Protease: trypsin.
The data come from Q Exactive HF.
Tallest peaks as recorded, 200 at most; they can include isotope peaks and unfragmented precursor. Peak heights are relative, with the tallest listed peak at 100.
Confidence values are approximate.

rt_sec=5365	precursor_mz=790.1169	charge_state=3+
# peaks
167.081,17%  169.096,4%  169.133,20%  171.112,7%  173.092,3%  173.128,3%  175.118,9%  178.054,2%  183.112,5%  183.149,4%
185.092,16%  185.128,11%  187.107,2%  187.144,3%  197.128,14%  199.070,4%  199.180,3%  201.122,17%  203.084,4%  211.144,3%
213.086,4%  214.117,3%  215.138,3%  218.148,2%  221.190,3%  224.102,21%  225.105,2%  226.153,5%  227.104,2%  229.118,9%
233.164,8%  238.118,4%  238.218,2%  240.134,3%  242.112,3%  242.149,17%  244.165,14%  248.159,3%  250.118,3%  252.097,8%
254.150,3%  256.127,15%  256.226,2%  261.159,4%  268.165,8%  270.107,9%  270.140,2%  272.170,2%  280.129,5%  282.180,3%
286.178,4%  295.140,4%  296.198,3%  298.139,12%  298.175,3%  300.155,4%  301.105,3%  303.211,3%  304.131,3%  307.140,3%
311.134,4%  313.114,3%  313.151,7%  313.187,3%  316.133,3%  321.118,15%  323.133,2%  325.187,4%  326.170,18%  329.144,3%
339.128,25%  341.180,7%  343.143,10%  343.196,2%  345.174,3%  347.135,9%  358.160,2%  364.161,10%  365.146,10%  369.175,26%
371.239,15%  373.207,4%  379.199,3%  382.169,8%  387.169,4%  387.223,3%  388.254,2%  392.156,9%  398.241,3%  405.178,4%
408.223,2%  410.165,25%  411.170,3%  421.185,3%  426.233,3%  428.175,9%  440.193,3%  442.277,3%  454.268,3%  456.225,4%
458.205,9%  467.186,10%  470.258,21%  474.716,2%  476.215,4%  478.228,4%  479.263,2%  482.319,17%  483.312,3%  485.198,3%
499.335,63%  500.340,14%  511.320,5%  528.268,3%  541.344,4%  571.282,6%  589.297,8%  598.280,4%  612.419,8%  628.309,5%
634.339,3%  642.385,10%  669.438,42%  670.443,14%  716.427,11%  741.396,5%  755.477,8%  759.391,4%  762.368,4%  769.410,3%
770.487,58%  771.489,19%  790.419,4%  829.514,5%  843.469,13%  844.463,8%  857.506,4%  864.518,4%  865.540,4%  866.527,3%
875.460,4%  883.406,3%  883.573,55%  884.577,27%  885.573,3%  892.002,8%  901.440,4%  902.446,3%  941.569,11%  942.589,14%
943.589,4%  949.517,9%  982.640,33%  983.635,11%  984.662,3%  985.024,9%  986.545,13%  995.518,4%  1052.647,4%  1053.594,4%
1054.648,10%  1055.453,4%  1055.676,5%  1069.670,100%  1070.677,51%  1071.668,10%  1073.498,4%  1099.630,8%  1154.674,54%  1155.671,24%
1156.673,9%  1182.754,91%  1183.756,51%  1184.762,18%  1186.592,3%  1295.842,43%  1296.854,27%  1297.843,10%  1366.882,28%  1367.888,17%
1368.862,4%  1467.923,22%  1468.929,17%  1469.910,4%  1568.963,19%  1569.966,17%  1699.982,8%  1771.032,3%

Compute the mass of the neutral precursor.
2367.329 Da, which is the difference m/z − 1.00728 multiplied by 3.

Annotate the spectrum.
- y2, 303.211
- y4, 499.335
- y5, 612.419
- y6, 669.438
- y7, 770.487
- y8, 883.573
- y9, 982.640
- y10, 1069.670
- y11, 1182.754
- y12, 1295.842
- y13, 1366.882
- y14, 1467.923
- y15, 1568.963
- y17, 1771.032
- b3, 270.107
- b5, 428.175
- b6, 485.198
- b7, 598.280
- b12, 1073.498
- b13, 1186.592
- y9-NH3++, 483.312
- y10-NH3, 1052.647
- b3-H2O, 252.097
- b4-H2O, 339.128
- b5-H2O, 410.165
- b6-H2O, 467.186
- b10-H2O, 883.406
- a3, 242.112
- internal PS-H2O, 167.081
- internal SV-H2O, 169.096
- internal PV-CO, 169.133
- internal GI, 171.112
- internal TA, 173.092
- internal IS-CO, 173.128
- internal IS-H2O, 183.112
- internal IP-CO, 183.149
- internal PS, 185.092
- internal IA, 185.128
- internal SV, 187.107
- internal LT-CO, 187.144
- internal PV, 197.128
- internal IS, 201.122
- internal AM, 203.084
- internal IP, 211.144
- internal LT, 215.138
- internal PSA-H2O, 238.118
- internal AGI, 242.149
- internal PSA, 256.127
- internal GIP, 268.165
- internal TAI, 286.178
- internal AMT, 304.131
- internal GPSA, 313.151
- internal AGIA, 313.187
- internal TTAI, 387.223
- internal AMTT, 405.178
- internal PSAGI, 426.233
- b5-H2O iso1, 411.170
- y4 iso1, 500.340
- y6 iso1, 670.443
- y7 iso1, 771.489
- y8 iso1, 884.577
- y8 iso2, 885.573
- y9 iso1, 983.635
- y10 iso1, 1070.677
- y11 iso1, 1183.756
- y11 iso2, 1184.762
- y12 iso1, 1296.854
- y13 iso1, 1367.888
- y14 iso1, 1468.929
- y15 iso1, 1569.966

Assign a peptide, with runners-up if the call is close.
1. DGPSAGIAMTTAIISVLTGIPVRK: 99%